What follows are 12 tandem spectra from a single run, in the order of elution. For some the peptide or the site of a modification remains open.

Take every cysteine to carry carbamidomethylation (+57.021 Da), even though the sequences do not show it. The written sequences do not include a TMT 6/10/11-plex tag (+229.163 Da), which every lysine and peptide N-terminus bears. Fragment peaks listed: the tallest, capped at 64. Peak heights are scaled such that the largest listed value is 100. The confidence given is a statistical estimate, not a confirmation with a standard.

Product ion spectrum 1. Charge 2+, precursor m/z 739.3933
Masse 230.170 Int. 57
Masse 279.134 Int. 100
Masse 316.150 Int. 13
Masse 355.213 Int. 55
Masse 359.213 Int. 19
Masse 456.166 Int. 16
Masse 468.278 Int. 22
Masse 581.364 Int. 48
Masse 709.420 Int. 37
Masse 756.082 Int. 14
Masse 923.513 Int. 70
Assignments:
m/z 279.134: y2+
m/z 468.278: b2+
m/z 581.364: b3+
m/z 709.420: b4+
m/z 923.513: b6+
m/z 230.170: whole tag
Sequence: HTIQVDYIPY (confidence 99%)
Modified residues: only the fixed ones | Precursor mass error: -6.4 ppm | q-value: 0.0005 | Neutral mass: 1476.772 Da | Cleavage: one end was not made by the enzyme

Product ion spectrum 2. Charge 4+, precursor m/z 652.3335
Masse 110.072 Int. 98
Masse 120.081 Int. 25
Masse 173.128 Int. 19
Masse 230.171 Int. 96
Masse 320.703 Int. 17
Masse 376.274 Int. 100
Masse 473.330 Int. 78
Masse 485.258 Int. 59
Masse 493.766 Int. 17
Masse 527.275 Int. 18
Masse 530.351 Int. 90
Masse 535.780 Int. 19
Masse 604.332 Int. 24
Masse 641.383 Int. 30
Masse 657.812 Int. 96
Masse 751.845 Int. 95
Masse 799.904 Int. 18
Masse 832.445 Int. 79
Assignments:
m/z 376.274: y1+
m/z 473.330: y2+
m/z 530.351: y3+
m/z 604.332: b3+
m/z 832.445: b5+
m/z 485.258: b6++
m/z 535.780: b7++
m/z 657.812: b9++
m/z 751.845: b11++
m/z 641.383: y4-NH3+
m/z 110.072: imm(H)
m/z 230.171: whole tag
Sequence: CTLIDHTEDMGMISIQGPK with an M+2 precursor (confidence 98%)
Modified residues: only the fixed ones | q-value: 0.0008 | Protein match: Sarcosine dehydrogenase, mitochondrial isoform X1 (sardh, A0AC58GJ37) | Neutral mass: 2605.305 Da (M+2 peak)

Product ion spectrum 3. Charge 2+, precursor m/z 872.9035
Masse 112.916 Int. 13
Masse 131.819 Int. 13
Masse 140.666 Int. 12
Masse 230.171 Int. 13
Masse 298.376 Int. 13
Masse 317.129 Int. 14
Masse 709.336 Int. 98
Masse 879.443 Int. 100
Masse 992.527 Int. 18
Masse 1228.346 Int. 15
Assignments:
m/z 709.336: b5+
m/z 879.443: b7+
m/z 992.527: b8+
m/z 317.129: CGV internal
m/z 230.171: whole tag
Sequence: GGSYDLGLACGVESM (confidence 60%)
Neutral mass: 1743.792 Da

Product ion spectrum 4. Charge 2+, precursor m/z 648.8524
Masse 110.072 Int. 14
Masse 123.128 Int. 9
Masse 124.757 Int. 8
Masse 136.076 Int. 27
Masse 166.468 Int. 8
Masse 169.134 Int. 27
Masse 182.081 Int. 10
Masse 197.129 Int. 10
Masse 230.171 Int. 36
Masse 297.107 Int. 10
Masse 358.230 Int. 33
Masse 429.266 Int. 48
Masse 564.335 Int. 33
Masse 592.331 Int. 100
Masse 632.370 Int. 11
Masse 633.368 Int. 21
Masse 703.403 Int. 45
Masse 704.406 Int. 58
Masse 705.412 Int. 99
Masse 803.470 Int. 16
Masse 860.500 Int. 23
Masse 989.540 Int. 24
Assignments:
m/z 182.081: y1+
m/z 297.107: y2+
m/z 358.230: b1+
m/z 429.266: b2+
m/z 592.331: b3+
m/z 705.412: b4+
m/z 564.335: a3+
m/z 169.134: PV-CO internal
m/z 197.129: PV internal
m/z 136.076: imm(Y)
m/z 230.171: whole tag
Sequence: QAYLPVVDY (confidence 99%)
Modified residues: only the fixed ones | Precursor mass error: -4.8 ppm | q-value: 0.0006 | Protein match: pancreatic elastase (cela1.6, Q6AZC0) | Neutral mass: 1295.690 Da | Cleavage: one end was not made by the enzyme

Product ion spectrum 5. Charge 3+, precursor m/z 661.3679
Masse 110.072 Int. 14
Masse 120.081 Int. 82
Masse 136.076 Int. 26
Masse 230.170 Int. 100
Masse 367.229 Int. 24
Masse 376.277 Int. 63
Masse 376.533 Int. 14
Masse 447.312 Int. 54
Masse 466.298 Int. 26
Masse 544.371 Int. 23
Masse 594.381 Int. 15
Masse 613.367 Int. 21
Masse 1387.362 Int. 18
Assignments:
m/z 376.277: y1+
m/z 447.312: y2+
m/z 594.381: y3+
m/z 367.229: b1+
m/z 466.298: b2+
m/z 613.367: b3+
m/z 110.072: imm(H)
m/z 120.081: imm(F)
m/z 230.170: whole tag
Sequence: HVFIVDNFDAFAK with an M+1 precursor (confidence 99%)
Modified residues: only the fixed ones | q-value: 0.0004 | Protein match: Collagen alpha-1(XII) chain (col12a1a, A0AB32TBL0) | Neutral mass: 1981.082 Da (M+1 peak)

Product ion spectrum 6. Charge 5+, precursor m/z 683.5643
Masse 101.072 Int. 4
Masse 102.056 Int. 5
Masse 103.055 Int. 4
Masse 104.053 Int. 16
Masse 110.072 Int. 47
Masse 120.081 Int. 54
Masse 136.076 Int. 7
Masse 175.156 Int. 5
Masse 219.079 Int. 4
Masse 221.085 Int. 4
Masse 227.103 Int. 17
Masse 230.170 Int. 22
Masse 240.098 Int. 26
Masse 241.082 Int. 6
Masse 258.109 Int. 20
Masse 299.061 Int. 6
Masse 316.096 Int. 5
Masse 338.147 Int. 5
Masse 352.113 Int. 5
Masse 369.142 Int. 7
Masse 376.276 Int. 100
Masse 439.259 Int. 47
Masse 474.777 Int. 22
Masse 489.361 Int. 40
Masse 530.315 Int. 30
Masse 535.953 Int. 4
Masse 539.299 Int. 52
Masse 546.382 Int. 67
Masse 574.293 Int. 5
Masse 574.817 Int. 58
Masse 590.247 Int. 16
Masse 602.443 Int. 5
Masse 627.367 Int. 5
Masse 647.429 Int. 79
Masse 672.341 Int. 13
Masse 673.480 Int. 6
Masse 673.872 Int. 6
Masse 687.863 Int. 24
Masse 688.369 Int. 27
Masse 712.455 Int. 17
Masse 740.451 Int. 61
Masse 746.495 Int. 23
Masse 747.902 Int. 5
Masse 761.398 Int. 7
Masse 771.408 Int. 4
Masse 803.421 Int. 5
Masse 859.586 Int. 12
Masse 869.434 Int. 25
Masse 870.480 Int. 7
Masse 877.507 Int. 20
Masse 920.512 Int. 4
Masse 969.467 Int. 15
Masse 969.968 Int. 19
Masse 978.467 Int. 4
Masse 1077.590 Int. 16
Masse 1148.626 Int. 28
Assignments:
m/z 376.276: y1+
m/z 489.361: y2+
m/z 546.382: y3+
m/z 647.429: y4+
m/z 746.495: y5+
m/z 859.586: y6+
m/z 530.315: b3+
m/z 627.367: b4+
m/z 740.451: b5+
m/z 877.507: b6+
m/z 439.259: b6++
m/z 474.777: b7++
m/z 1077.590: b8+
m/z 539.299: b8++
m/z 1148.626: b9+
m/z 574.817: b9++
m/z 687.863: b11++
m/z 761.398: b12++
m/z 869.434: b14++
m/z 978.467: b16++
m/z 969.467: b16-H2O++
m/z 969.968: b16-NH3++
m/z 712.455: a5+
m/z 219.079: MS internal
m/z 227.103: PE internal
m/z 240.098: EQ-H2O internal
m/z 258.109: EQ internal
m/z 338.147: HAE internal
m/z 590.247: PEFTD internal
m/z 101.072: imm(Q)
m/z 102.056: imm(E)
m/z 104.053: imm(M)
m/z 110.072: imm(H)
m/z 120.081: imm(F)
m/z 230.170: whole tag
m/z 688.369: b11++ isotope
Sequence: QTAPIHAEAPEFTDMSVEQEILVTGIK with an M+1 precursor (confidence 98%)
Modified residues: only the fixed ones | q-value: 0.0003 | Protein match: ATP synthase subunit beta (atp5f1b, A8WGC6) | Neutral mass: 3412.785 Da (M+1 peak)

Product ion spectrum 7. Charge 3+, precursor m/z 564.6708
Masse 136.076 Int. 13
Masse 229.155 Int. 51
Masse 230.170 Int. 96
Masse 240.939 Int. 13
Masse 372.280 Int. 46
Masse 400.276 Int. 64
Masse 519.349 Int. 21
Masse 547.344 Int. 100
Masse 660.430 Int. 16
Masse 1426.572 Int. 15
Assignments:
m/z 229.155: y2+
m/z 400.276: b2+
m/z 547.344: b3+
m/z 660.430: b4+
m/z 372.280: a2+
m/z 519.349: a3+
m/z 136.076: imm(Y)
m/z 230.170: whole tag
Sequence: GLFLPGYKEPL (confidence 80%)
Neutral mass: 1690.991 Da

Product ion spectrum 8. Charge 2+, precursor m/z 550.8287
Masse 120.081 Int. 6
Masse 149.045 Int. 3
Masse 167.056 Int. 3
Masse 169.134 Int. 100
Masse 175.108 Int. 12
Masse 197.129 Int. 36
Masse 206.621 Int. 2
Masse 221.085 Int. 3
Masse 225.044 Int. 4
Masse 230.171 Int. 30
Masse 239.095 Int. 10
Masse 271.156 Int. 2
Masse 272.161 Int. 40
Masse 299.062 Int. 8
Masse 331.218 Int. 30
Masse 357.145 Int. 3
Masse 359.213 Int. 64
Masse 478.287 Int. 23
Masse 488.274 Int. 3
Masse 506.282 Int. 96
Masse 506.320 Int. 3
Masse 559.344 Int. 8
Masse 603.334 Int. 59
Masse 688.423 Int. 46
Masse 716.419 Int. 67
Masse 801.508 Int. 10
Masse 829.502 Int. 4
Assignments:
m/z 175.108: y2+
m/z 272.161: y3+
m/z 359.213: b1+
m/z 506.282: b2+
m/z 603.334: b3+
m/z 716.419: b4+
m/z 829.502: b5+
m/z 488.274: b2-H2O+
m/z 331.218: a1+
m/z 478.287: a2+
m/z 688.423: a4+
m/z 801.508: a5+
m/z 169.134: PV-CO internal
m/z 197.129: PV internal
m/z 120.081: imm(F)
m/z 230.171: whole tag
Sequence: EFPLIPVG (confidence 99%)
Modified residues: only the fixed ones | Precursor mass error: -4.7 ppm | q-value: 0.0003 | Protein match: Catalase (cat, Q9PT92) | Neutral mass: 1099.643 Da | Cleavage: one end was not made by the enzyme

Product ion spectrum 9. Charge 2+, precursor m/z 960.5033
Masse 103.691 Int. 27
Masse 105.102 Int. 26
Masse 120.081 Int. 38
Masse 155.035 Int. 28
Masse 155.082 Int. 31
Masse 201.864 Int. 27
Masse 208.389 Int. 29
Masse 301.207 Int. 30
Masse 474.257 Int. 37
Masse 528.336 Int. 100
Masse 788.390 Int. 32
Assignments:
m/z 474.257: y5+
m/z 301.207: b1+
m/z 528.336: b3+
m/z 155.082: PG internal
m/z 120.081: imm(F)
Sequence: AINPENGFFGVAPGTSL (confidence 60%)
Neutral mass: 1918.992 Da

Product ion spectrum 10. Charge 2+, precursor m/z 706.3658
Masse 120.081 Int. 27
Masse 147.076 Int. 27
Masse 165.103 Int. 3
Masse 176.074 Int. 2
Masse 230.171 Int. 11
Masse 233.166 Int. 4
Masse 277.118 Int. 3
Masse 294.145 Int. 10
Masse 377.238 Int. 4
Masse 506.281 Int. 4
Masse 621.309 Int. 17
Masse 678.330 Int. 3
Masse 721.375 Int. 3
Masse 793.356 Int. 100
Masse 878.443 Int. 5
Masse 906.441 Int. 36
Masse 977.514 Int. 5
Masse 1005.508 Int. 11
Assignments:
m/z 147.076: y1+
m/z 294.145: y2+
m/z 377.238: b1+
m/z 506.281: b2+
m/z 621.309: b3+
m/z 678.330: b4+
m/z 793.356: b5+
m/z 906.441: b6+
m/z 1005.508: b7+
m/z 277.118: y2-NH3+
m/z 878.443: a6+
m/z 977.514: a7+
m/z 120.081: imm(F)
m/z 230.171: whole tag
Sequence: FEDGDLVLFQ (confidence 99%)
Modified residues: only the fixed ones | Precursor mass error: -4.5 ppm | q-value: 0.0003 | Protein match: Glutathione S-transferase (gstp1.2, Q9DDU5) | Neutral mass: 1410.717 Da | Cleavage: one end was not made by the enzyme

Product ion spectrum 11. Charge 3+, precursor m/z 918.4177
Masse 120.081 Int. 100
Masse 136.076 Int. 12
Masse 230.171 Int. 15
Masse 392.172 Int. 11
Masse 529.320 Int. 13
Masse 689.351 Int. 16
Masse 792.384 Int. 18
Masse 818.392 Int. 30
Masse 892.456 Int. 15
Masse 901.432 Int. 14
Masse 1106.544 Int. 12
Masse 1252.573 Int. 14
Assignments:
m/z 392.172: y3+
m/z 792.384: y6+
m/z 1106.544: y9+
m/z 529.320: b3+
m/z 689.351: b4+
m/z 818.392: b5+
m/z 1252.573: b9+
m/z 901.432: b6-H2O+
m/z 120.081: imm(F)
m/z 136.076: imm(Y)
m/z 230.171: whole tag
Sequence: VEACETFADTMYNTVWTLGCR (confidence 90%)
Modified residues: only the fixed ones | Precursor mass error: -6.7 ppm | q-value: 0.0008 | Protein match: Group XIIB secretory phospholipase A2-like protein (pla2g12b, F1R147) | Neutral mass: 2752.231 Da

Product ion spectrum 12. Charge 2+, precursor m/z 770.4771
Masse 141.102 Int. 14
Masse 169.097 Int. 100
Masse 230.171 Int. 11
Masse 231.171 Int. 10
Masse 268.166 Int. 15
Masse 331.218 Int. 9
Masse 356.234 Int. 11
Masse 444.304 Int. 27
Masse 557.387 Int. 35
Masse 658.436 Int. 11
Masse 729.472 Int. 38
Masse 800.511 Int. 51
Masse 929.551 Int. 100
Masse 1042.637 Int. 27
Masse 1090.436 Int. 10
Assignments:
m/z 231.171: y2+
m/z 331.218: b1+
m/z 444.304: b2+
m/z 557.387: b3+
m/z 658.436: b4+
m/z 729.472: b5+
m/z 800.511: b6+
m/z 929.551: b7+
m/z 1042.637: b8+
m/z 141.102: PA-CO internal
m/z 169.097: PA internal
m/z 268.166: VPA internal
m/z 230.171: whole tag
Sequence: TLITAAELVPAVL (confidence 99%)
Modified residues: only the fixed ones | Precursor mass error: -5.8 ppm | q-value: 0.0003 | Protein match: long-chain-fatty-acid--CoA ligase (slc27a2a, Q4KMC7) | Neutral mass: 1538.940 Da | Cleavage: one end was not made by the enzyme

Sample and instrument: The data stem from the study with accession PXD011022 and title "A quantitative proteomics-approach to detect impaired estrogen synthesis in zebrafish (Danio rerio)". The sample derives from Danio rerio. Digestion enzyme: trypsin. The experiment used Q Exactive as its mass spectrometer.